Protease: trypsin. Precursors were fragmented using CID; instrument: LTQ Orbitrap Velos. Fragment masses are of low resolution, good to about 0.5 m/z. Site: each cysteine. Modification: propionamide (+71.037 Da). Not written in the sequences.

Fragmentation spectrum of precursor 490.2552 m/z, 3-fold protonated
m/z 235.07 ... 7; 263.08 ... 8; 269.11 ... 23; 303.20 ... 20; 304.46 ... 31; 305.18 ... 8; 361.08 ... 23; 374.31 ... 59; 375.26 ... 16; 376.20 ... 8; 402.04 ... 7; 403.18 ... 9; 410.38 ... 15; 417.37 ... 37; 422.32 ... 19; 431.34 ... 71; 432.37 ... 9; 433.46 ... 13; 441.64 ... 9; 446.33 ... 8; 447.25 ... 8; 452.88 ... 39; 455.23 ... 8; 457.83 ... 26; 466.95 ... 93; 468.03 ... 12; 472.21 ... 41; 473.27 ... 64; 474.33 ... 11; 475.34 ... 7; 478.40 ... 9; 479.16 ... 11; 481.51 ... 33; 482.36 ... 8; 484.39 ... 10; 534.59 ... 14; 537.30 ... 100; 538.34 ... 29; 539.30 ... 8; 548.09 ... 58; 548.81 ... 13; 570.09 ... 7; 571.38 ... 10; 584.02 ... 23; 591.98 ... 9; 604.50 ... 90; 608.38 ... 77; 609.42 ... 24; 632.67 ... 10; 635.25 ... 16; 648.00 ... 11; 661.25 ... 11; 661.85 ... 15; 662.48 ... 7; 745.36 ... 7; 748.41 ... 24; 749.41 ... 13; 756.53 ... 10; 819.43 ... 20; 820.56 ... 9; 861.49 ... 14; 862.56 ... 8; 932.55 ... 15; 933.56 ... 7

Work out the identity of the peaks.
303.20 = y2, 374.31 = y3, 537.30 = y4, 608.38 = y5, 452.88 = y11+++, 472.21 = b4, 748.41 = b6, 861.49 = b7, 431.34 = b7++, 932.55 = b8, 466.95 = b8++, 584.02 = b10++, 648.00 = b11++, 455.23 = b4-NH3, 422.32 = b7-H2O++, 457.83 = b8-H2O++, 548.09 = b9++ or y9-H2O++, 484.39 = precursor-H2O+++, 375.26 = y3 13C, 538.34 = y4 13C, 609.42 = y5 13C, 749.41 = b6 13C, 862.56 = b7 13C, 933.56 = b8 13C

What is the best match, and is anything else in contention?
LSRDEFLAYAQR
Estimated probability: 0.99

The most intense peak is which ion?
The ion at m/z 537.30 is y4, corresponding to the last 4 residues (YAQR), charge 1+.

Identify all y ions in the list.
y2, y3, y4, y5 and y11.

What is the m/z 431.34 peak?
Ion: b7++. m/z: 431.34. Corresponds to the first 7 residues (LSRDEFL), charge 2+.